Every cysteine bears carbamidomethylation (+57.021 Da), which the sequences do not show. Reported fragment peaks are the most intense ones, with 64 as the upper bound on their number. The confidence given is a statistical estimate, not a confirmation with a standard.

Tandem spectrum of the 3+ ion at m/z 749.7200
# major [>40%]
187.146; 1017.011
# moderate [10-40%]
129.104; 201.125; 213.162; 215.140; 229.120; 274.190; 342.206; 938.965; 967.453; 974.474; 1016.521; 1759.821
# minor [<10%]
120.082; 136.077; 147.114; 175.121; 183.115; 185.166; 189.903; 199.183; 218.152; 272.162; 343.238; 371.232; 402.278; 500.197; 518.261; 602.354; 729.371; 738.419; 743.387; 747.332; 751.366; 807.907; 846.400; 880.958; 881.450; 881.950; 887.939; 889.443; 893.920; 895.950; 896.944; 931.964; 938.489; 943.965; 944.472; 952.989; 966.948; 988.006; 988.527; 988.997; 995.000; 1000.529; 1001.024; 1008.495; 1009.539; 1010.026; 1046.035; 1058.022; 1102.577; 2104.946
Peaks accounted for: 175.121 is y1; 274.190 is y2; 518.261 is y4; 747.332 is y6; 846.400 is y7; 751.366 is y12 2+; 807.907 is y13 2+; 881.450 is y14 2+; 938.965 is y15 2+; 1017.011 is y17 2+; 215.140 is b2; 272.162 is b3; 371.232 is b4; 1008.495 is y17-NH3 2+; 187.146 is a2; 343.238 is a4; 120.082 is imm F; 881.950 is y14 2+ isotope
Candidate: TIGVDFLERQ[Deamidated]IQVNDEDVR
Chance of being right: 0.90
Other contenders: TIGVDFLERQIQ[Deamidated]VNDEDVR, 0.05
Positional isomers that this scan does not fully resolve.
Modifications: deamidation on Q10
Molecular formula: C96H155N27O35
Matched intensity: 52%
Bond coverage: 11 of 18
From protein: Ras-related protein Rab-23 (RAB23, Q9ULC3)
Residues: 41-59
Observed mass: 2246.138 Da
Order not shown by the fragments: T1-I2, E8-Q12, N14-D15, E16-D17

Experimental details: The sample analysed here came from Homo sapiens. For digestion, trypsin was used. Fragmentation | HCD.